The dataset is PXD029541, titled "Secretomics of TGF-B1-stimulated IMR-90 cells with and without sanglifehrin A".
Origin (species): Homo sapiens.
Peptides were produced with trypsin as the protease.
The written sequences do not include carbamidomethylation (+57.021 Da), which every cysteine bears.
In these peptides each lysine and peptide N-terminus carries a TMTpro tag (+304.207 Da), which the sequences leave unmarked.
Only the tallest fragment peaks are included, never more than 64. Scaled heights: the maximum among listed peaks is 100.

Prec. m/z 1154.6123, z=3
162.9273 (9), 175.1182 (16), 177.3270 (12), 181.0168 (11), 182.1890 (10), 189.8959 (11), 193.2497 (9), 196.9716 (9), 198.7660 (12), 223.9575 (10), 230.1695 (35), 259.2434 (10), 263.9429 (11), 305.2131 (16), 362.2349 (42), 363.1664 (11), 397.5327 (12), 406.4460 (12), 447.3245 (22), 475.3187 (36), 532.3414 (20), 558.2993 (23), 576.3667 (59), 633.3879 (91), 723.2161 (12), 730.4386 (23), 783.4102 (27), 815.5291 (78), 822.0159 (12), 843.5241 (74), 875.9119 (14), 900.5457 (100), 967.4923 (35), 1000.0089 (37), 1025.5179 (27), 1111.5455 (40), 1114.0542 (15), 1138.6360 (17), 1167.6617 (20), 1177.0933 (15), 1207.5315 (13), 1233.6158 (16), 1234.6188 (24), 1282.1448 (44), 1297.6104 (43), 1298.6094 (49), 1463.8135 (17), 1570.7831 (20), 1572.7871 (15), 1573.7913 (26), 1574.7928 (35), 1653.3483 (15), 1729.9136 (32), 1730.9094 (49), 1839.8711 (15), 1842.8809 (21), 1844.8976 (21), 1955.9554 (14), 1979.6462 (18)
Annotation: 175.1182: y1, 558.2993: y6, 783.4102: y9, 967.4923: y11, 1111.5455: y13, 1297.6104: y15, 1729.9136: y16, 1000.0089: y19^2, 362.2349: b1, 475.3187: b2, 576.3667: b3, 633.3879: b4, 730.4386: b5, 843.5241: b6, 900.5457: b7, 1167.6617: b10, 1463.8135: b14, 447.3245: a2, 815.5291: a6, 305.2131: tag ion, 1298.6094: y15 iso1, 1730.9094: y16 iso1
Peptide call: GLTGPIGPP[+15.9949]GPAGAPGDKGESGPSGPAGPTGAR (likely)